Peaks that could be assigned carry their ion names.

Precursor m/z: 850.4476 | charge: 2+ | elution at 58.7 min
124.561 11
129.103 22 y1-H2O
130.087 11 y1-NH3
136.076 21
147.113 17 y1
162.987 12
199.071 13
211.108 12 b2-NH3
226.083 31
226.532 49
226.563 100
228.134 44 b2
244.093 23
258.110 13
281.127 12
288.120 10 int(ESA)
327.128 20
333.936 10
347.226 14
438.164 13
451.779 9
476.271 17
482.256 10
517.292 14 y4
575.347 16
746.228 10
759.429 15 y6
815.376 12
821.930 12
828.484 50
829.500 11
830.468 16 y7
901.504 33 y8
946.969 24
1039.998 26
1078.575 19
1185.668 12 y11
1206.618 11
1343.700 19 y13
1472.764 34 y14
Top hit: VQESANGLAALELQEK [very strong]
PTMs: none
Elemental formula: C72H122N20O27
Monoisotopic mass: 1698.8788 Da
Matched intensity: 31%
Cleavages seen: 8 of 15
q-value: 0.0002
Source protein: Uncharacterized protein (FOMPIDRAFT_1138867, S8EN94)
Precursor neutral mass: 1698.881 Da
Residues whose order the peaks leave open: V1-Q2, S4-A5, N6-L8, L11-E12, L13-E15

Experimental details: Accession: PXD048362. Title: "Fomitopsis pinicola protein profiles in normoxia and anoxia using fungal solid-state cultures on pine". The sample was prepared from Fomitopsis pinicola. Cleavage enzyme: trypsin. Note that the instrument was Orbitrap Exploris 480.